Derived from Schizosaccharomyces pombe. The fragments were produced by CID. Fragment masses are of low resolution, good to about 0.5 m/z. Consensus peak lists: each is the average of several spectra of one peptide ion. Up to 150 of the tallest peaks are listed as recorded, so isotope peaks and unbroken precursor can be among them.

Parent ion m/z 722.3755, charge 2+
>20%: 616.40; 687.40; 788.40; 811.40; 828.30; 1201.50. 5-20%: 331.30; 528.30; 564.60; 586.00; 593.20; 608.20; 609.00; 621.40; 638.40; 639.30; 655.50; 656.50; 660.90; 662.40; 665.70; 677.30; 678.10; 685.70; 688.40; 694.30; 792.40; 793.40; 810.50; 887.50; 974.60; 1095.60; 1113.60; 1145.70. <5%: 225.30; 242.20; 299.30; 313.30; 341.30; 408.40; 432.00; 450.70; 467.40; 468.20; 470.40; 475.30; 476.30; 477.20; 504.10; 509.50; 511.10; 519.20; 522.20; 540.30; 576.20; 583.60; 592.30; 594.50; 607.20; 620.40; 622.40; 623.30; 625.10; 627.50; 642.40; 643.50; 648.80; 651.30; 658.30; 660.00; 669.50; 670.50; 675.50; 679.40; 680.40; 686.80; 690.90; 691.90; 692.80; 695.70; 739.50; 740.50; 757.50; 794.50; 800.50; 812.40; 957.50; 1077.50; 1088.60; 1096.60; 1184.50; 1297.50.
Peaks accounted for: 331.30 [y3+], 616.40 [y6+], 687.40 [y7+], 788.40 [y8+], 887.50 [y9+], 974.60 [y10+], 1088.60 [y11+], 1145.70 [y12+], 242.20 [b2+], 299.30 [b3+], 470.40 [b5+], 757.50 [b8+], 1113.60 [b12+], 313.30 [y3-H2O+], 957.50 [y10-NH3+], 564.60 [y12-H2O++], 225.30 [b2-NH3+], 540.30 [b6-NH3+], 638.40 [b7-H2O+], 639.30 [b7-NH3+], 739.50 [b8-H2O+], 810.50 [b9-H2O+], 811.40 [b9-NH3+], 1095.60 [b12-H2O+], 688.40 [y7+ isotope], 812.40 [b9-NH3+ isotope]
Peptide candidates:
#1 LQGGNSVTAPSTPSK (99%)
PTMs: none | Chemical formula: C60H102N18O23 | Monoisotopic mass: 1442.7365 Da | Matched intensity: 56% | Protein: CRAL-TRIO domain-containing protein C23B6.04c (SPCC23B6.04c, Q9UU99) | Residues: 465-479 | Order not fixed by the main ion series: L1-Q2, P10-T12, P13-K15